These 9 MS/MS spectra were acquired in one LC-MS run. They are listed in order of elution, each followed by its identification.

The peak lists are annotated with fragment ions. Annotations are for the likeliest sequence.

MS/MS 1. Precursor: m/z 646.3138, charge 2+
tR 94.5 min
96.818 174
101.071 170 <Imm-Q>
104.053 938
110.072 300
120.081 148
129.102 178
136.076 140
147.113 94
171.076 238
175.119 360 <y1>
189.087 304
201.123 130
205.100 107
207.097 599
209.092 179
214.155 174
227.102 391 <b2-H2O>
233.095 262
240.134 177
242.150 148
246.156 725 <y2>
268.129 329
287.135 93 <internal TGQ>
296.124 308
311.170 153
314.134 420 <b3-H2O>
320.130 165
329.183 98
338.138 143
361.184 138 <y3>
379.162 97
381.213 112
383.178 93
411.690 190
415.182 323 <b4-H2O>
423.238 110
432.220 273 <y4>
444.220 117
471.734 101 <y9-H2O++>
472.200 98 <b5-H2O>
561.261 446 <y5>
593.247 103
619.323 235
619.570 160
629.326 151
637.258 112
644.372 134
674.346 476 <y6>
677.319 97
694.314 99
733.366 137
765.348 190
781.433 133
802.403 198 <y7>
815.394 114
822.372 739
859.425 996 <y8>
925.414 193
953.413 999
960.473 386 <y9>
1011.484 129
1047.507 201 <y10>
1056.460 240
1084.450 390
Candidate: [Acetyl]-TTSTGQLEADAR [0.90]
Calculated mass: 1290.6052 Da
Error: +6.1 ppm
Intensity explained: 35%
Measured neutral mass: 1290.613 Da
Residues whose order the peaks leave open: T1-T2

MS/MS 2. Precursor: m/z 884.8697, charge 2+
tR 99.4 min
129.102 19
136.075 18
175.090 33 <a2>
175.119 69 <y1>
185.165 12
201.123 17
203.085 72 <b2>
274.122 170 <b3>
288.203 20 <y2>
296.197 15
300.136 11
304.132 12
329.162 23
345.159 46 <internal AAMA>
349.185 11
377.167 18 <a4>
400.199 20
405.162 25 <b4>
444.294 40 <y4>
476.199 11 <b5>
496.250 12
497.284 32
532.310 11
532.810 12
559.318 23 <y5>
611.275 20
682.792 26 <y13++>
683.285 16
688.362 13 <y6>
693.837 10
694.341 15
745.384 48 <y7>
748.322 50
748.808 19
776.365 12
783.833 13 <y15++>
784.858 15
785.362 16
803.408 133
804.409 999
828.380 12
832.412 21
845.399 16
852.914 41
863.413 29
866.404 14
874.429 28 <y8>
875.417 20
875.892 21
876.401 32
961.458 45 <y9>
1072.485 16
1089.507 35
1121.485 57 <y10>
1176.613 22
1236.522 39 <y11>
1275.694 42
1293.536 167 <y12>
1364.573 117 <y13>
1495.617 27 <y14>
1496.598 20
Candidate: MAAMAGDC[Carbamidomethyl]SEGEDGVIR [0.99]
Calculated mass: 1767.7226 Da
Error: +1.3 ppm
Intensity explained: 37%
Measured neutral mass: 1767.725 Da
Residues whose order the peaks leave open: M1-A2, G14-V15

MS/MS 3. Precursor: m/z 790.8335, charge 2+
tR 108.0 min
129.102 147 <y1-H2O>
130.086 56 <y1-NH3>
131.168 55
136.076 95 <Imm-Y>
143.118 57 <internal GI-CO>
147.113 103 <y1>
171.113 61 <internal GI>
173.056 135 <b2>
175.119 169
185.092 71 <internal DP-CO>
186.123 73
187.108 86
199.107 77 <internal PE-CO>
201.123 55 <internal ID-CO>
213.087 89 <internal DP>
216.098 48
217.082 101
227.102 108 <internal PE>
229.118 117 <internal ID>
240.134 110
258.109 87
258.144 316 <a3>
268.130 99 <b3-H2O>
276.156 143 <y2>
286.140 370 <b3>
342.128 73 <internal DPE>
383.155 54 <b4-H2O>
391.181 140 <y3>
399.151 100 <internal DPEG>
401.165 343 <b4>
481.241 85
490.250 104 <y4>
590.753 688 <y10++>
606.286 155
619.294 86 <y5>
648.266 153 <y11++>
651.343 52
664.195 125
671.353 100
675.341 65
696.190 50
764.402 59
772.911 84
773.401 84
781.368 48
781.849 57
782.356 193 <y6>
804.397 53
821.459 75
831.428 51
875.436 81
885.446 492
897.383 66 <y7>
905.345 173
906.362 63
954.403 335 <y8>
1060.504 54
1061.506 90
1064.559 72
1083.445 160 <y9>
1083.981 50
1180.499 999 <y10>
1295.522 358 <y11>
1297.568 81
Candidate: DGIDPEGDYEVDEK [0.99]
Calculated mass: 1579.6526 Da
Error: -0.1 ppm
Intensity explained: 66%
Measured neutral mass: 1579.652 Da
Residues whose order the peaks leave open: D1-G2

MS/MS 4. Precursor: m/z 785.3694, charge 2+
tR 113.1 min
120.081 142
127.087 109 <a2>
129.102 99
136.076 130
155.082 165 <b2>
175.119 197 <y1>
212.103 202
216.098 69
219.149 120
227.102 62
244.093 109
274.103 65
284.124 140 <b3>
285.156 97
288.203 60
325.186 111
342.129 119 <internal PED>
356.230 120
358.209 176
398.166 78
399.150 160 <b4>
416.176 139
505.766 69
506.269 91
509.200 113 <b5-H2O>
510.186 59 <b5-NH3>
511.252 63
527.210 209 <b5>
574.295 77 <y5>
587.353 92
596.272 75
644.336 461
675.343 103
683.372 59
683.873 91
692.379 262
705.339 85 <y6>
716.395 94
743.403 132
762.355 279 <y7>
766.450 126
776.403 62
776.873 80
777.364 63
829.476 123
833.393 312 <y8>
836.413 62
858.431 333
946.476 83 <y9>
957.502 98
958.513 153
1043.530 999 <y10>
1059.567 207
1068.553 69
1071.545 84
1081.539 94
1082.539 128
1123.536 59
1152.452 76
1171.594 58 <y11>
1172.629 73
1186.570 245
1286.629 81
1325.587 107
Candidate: GPEDQPIAGMAEQAR [0.99]
Calculated mass: 1568.7253 Da
Error: -0.7 ppm
Intensity explained: 36%
Measured neutral mass: 1568.724 Da
Residues whose order the peaks leave open: G1-P2, A11-A14

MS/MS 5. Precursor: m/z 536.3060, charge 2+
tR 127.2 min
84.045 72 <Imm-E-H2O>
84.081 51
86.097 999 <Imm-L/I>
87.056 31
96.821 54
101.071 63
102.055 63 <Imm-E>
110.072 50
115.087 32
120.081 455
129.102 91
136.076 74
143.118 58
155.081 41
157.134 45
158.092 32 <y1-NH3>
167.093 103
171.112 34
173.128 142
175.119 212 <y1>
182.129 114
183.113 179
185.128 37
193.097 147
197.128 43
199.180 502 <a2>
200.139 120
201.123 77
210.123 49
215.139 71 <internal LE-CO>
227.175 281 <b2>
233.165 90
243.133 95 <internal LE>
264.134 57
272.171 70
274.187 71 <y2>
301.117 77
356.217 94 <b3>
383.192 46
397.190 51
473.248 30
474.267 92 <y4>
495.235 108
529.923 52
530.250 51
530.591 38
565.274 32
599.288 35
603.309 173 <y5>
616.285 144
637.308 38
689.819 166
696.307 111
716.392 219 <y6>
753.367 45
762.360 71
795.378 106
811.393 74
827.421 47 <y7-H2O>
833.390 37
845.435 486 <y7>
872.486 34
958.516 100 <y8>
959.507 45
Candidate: ILEIEAEVR [0.99]
Calculated mass: 1070.5972 Da
Error: +0.3 ppm
Intensity explained: 49%
Measured neutral mass: 1070.597 Da
Residues whose order the peaks leave open: A6-E7

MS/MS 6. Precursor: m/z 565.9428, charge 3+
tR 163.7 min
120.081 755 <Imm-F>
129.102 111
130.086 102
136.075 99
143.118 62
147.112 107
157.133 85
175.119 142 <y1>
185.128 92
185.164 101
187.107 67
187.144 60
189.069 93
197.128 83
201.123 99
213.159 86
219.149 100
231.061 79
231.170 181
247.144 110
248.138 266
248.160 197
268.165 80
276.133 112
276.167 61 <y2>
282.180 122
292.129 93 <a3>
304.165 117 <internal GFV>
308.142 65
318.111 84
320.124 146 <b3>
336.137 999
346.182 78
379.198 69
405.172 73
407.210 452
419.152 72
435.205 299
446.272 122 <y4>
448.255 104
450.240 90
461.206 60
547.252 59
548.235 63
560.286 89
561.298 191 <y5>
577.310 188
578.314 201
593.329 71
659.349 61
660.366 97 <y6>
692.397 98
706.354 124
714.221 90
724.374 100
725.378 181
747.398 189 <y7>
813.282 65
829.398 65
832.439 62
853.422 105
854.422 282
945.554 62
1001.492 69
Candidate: DGFVSTNDLSVDGLTR [0.90]
Calculated mass: 1694.8111 Da
Error: -2.7 ppm
Intensity explained: 22%
Measured neutral mass: 1694.807 Da
Residues whose order the peaks leave open: D1-F3, V4-L9, G13-L14

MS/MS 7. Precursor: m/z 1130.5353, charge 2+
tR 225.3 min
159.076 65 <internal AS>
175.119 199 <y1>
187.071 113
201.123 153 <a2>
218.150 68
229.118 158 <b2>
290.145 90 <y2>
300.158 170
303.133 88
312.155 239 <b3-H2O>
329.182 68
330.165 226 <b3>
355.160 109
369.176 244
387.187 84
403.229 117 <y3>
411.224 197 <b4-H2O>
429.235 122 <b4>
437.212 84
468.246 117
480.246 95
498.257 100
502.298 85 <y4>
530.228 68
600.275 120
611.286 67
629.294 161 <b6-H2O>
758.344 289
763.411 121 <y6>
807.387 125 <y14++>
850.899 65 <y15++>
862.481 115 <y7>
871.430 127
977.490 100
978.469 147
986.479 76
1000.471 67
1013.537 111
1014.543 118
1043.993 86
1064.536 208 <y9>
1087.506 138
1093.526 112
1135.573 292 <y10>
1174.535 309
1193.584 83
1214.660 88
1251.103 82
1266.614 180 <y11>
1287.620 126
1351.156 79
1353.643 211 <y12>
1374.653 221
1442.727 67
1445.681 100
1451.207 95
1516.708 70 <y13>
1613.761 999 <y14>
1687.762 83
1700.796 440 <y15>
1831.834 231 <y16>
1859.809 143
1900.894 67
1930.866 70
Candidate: VETVMSPYSMASDVNFVLDR [0.99]
Calculated mass: 2259.0552 Da
Error: +0.4 ppm
Intensity explained: 52%
Measured neutral mass: 2259.056 Da
Residues whose order the peaks leave open: V1-E2, S12-D13, N15-F16

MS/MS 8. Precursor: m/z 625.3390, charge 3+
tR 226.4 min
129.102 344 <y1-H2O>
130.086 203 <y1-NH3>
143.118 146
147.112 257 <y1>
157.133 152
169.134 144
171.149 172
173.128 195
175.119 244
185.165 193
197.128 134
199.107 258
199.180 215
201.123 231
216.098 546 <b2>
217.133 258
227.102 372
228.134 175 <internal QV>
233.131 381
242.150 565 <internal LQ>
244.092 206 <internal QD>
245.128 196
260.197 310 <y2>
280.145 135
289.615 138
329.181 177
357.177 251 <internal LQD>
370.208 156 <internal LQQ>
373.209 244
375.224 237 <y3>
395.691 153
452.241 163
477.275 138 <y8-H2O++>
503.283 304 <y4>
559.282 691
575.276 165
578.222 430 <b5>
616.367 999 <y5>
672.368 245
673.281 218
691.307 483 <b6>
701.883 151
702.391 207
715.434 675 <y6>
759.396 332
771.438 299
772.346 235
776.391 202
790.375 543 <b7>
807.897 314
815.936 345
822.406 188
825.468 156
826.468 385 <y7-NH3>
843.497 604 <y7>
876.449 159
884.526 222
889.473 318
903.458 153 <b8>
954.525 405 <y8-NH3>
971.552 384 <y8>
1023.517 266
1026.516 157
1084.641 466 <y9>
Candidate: SQSQM[Oxidation]LVLQQVLQDLK [0.99]
Calculated mass: 1872.9979 Da
Error: -1.5 ppm
Intensity explained: 50%
Measured neutral mass: 1872.995 Da
Residues whose order the peaks leave open: S1-Q2, S3-M5

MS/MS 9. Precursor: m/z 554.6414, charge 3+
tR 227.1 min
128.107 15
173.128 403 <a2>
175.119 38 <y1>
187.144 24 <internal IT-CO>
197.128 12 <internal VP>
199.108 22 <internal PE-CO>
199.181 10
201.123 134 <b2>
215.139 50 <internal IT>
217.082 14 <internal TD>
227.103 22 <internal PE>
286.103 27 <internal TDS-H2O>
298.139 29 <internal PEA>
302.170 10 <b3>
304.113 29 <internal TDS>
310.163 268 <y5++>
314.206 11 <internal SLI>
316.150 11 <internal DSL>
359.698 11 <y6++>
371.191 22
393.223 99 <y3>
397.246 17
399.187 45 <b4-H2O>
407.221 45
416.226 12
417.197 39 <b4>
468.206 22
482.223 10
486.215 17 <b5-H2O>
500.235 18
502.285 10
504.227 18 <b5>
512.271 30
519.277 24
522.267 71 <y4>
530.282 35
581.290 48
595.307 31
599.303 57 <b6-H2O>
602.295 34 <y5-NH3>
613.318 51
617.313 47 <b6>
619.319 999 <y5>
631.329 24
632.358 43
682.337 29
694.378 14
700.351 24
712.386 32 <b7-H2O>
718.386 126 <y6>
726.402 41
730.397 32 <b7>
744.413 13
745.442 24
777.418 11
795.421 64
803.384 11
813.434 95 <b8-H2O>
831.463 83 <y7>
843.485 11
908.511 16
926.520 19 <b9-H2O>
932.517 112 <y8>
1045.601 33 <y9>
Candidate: SITDSLITLVPEAFR [0.99]
Calculated mass: 1660.9036 Da
Error: -0.7 ppm
Intensity explained: 81%
Measured neutral mass: 1660.902 Da
Residues whose order the peaks leave open: S1-I2, A13-F14

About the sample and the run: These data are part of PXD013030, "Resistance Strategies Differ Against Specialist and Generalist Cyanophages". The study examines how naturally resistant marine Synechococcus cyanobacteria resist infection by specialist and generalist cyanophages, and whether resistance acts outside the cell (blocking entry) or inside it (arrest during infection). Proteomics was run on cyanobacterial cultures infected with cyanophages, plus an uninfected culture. Sample details: organism: Synechococcus; treatment: uninfected. Enzyme: trypsin. Acquisition details: instrument Q Exactive, fragmentation HCD.